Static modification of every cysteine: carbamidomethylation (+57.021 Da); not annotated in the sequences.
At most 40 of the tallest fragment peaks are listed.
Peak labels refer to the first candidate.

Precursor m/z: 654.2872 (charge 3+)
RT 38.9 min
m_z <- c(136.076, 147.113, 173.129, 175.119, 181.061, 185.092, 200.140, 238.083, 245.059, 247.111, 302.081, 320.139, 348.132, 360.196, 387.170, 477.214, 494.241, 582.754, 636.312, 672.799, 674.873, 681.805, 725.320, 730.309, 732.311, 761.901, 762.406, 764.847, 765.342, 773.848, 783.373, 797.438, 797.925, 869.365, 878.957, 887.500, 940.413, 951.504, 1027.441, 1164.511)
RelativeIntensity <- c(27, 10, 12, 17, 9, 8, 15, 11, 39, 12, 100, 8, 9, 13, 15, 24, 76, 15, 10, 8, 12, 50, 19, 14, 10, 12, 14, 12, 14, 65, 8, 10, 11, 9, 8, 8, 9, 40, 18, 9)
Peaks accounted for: y_1 (175.12) | y_5 (732.31) | y_6 (869.37) | y_7 (940.41) | y_8 (1027.44) | y_9 (1164.51) | y_9(2+) (582.75) | y_11(2+) (681.81) | y_12(2+) (725.32) | y_13(2+) (773.85) | b_2 (245.06) | b_3 (302.08) | y_11-18(2+) (672.80) | y_13-18(2+) (764.85) | y_13-17(2+) (765.34) | b_2-64 (181.06) | b_3-64 (238.08) | internal PS (185.09) | imm Y (136.08)
Interpretation: M(+15.99)N(-17.03)GLPSPTHSAHCSFYR, probability 75%

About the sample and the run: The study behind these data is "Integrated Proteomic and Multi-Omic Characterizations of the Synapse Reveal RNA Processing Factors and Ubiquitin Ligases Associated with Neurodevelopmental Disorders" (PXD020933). The study's record names Homo sapiens and Mus musculus. Conditions of this sample: strain: hiPSC-derived induced neurons; material: induced neurons; time: 3 weeks; extract: postsynaptic density fraction. The protein sample was treated with trypsin for digestion. Fragmentation: HCD; instrument: Q Exactive.